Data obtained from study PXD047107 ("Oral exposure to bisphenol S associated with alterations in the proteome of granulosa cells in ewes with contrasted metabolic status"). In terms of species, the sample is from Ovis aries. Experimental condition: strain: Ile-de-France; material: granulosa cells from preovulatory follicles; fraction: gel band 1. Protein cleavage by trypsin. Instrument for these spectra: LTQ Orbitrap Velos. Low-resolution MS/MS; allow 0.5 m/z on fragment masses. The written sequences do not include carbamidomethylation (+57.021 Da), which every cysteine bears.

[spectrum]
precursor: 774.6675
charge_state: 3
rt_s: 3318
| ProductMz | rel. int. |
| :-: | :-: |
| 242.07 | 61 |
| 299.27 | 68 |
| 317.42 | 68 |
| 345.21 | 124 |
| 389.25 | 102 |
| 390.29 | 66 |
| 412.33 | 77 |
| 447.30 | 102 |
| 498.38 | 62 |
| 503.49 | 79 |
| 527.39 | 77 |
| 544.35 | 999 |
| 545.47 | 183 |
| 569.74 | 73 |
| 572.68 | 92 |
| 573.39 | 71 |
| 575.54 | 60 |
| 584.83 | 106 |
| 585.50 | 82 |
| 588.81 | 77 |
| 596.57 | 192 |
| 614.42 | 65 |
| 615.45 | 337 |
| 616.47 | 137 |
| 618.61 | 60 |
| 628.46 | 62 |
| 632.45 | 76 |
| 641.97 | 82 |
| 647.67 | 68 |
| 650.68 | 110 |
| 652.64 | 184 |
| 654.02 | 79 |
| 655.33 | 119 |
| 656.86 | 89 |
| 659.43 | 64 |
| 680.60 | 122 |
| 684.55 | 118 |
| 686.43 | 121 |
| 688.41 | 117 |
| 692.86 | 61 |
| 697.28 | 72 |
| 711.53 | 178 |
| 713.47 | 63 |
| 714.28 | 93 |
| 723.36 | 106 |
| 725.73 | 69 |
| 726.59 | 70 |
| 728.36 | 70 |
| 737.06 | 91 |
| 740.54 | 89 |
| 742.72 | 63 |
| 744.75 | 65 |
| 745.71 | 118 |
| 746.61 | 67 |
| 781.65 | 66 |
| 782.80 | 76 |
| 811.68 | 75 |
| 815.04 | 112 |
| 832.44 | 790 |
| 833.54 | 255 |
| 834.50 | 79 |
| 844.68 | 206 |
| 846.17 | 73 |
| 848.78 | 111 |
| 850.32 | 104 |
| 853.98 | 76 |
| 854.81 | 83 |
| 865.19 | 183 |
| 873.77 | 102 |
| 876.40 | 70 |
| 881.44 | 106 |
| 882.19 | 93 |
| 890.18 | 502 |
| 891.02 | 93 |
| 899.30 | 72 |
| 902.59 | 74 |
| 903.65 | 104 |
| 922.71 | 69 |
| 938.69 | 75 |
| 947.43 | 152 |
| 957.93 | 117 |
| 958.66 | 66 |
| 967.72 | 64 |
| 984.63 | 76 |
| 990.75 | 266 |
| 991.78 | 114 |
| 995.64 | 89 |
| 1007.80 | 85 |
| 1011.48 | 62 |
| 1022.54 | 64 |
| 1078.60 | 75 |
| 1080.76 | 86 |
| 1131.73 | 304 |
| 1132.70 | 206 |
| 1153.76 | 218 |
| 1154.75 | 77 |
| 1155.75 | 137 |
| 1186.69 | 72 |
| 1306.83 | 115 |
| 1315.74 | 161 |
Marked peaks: 447.30: y4, 544.35: y5, 615.45: y6, 832.44: y8, 903.65: y9, 990.75: y17++, 1022.54: b8, 854.81: b14++, 890.18: b15++, 938.69: b16++, 527.39: y5-NH3, 614.42: b5-NH3, 876.40: b7-NH3, 957.93: b17-H2O++, 737.06: b12-H2O++ or y19+++, 545.47: y5 iso1, 616.47: y6 iso1, 833.54: y8 iso1
Proposed sequence: IN(deam)NCKFDEYFSAGCAPGSQR (prob. 0.55); alternatively INN(deam)CKFDEYFSAGCAPGSQR (prob. 0.40)
Same sequence; the site is what is uncertain.
Observed mass: 2320.981 Da